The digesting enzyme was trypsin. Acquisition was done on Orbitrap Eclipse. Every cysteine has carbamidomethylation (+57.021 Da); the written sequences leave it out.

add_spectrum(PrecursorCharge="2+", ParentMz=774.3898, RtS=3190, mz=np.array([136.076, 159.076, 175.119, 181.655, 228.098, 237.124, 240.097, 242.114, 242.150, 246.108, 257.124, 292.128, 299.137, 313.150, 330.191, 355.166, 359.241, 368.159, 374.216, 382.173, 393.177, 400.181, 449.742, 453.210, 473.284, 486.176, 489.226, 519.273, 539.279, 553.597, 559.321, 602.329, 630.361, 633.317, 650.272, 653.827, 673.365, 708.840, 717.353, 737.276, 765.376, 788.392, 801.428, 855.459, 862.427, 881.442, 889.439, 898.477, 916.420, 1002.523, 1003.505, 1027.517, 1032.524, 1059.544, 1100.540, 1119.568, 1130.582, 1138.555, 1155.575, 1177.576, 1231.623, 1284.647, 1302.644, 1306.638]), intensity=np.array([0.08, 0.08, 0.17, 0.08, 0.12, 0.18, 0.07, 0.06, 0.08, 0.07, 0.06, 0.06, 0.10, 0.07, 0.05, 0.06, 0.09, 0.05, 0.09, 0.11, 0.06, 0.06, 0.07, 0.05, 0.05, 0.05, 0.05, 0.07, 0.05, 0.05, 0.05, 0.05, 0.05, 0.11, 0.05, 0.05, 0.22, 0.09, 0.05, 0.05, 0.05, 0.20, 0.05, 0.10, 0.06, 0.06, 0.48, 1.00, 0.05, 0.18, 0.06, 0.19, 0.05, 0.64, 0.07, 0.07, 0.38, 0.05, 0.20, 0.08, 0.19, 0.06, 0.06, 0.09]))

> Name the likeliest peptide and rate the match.
SASATAGLTDAEVAQR, very high

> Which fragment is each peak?
159.076 (b_2); 175.119 (y_1); 228.098 (b_3-H2O); 242.150 (internal-AGL); 246.108 (b_3); 299.137 (b_4-H2O); 374.216 (y_3); 400.181 (b_5-H2O); 473.284 (y_4); 489.226 (b_6); 602.329 (y_5); 673.365 (y_6); 765.376 (parent-H2O++); 788.392 (y_7); 889.439 (y_8); 1002.523 (y_9); 1059.544 (y_10); 1130.582 (y_11); 1231.623 (y_12); 1284.647 (y_13-H2O)

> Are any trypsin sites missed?
No, none.

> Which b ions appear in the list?
b2, b3 and b6.

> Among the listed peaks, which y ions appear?
y1, y3, y4, y5, y6, y7, y8, y9, y10, y11 and y12.

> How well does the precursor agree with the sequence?
Theoretical m/z 774.3866; mass error +4.1 ppm.